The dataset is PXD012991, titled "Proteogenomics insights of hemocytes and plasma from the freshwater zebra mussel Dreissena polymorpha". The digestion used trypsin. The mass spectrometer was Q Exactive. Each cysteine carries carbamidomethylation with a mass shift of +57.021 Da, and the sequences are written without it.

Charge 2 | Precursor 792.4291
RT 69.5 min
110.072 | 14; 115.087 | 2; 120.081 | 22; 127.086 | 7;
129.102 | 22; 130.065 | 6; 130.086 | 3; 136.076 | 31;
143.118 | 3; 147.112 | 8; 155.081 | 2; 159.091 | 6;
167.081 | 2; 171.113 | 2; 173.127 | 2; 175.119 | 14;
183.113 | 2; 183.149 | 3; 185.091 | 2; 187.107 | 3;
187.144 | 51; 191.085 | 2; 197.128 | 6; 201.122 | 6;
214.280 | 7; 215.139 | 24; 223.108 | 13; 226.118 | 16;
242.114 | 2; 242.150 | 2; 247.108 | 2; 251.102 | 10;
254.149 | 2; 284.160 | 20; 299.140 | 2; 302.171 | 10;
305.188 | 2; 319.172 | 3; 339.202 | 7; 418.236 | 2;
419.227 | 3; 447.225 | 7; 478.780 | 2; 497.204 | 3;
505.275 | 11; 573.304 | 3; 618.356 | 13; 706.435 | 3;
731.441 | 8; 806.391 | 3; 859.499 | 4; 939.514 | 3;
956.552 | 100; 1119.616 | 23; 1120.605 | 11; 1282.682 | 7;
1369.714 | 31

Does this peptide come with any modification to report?
Nope.

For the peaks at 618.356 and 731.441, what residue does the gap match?
gap=113.085; residue=leucine or isoleucine (L/I); residue mass=113.084

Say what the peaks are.
175.119 → y1
319.172 → y3
418.236 → y4
505.275 → y5
618.356 → y6
731.441 → y7
859.499 → y8
956.552 → y9
478.780 → y9^2
1119.616 → y10
1282.682 → y11
1369.714 → y12
215.139 → b2
302.171 → b3
197.128 → b2-H2O
284.160 → b3-H2O
447.225 → b4-H2O
187.144 → a2
173.127 → internal IS-CO
183.113 → internal IS-H2O
187.107 → internal SV
201.122 → internal IS
223.108 → internal SY-CO
226.118 → internal PQ
242.150 → internal QI
251.102 → internal SY
339.202 → internal PQI
136.076 → imm(Y)

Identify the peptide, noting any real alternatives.
TISYYPQIISVSGR
Confidence: 99%
Competing matches: none in contention